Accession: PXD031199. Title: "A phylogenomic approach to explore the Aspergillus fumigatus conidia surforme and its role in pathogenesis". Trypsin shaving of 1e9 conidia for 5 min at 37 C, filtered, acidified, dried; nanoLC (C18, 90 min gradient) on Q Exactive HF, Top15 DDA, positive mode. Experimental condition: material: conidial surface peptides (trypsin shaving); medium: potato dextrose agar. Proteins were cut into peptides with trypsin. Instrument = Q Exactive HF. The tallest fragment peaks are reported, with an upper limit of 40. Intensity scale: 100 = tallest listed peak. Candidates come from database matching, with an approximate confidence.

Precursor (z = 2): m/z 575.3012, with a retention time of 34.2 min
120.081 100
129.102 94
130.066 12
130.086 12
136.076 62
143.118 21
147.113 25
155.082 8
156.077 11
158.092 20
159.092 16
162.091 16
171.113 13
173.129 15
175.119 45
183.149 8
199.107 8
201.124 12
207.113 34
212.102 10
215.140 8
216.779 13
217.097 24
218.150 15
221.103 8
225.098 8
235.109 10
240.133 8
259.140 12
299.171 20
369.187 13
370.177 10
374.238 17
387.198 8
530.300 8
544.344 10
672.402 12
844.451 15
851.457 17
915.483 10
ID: FSAGDGAGIGVAK
Assignment confidence: 99%
Alternatives: none
Mods: none; Calculated mass: 1148.5826 Da; Error: +4.6 ppm; Intensity explained: 52%; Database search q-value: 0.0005
Matched peaks: {"y1": 147.11, "y2": 218.15, "y4": 374.24, "y6": 544.34, "y8": 672.40, "y10": 844.45, "y11": 915.48, "b2": 235.11, "y1-H2O": 129.10, "y1-NH3": 130.09, "y2-NH3": 201.12, "b2-H2O": 217.10, "a2": 207.11, "int GAGI": 299.17, "imm F": 120.08}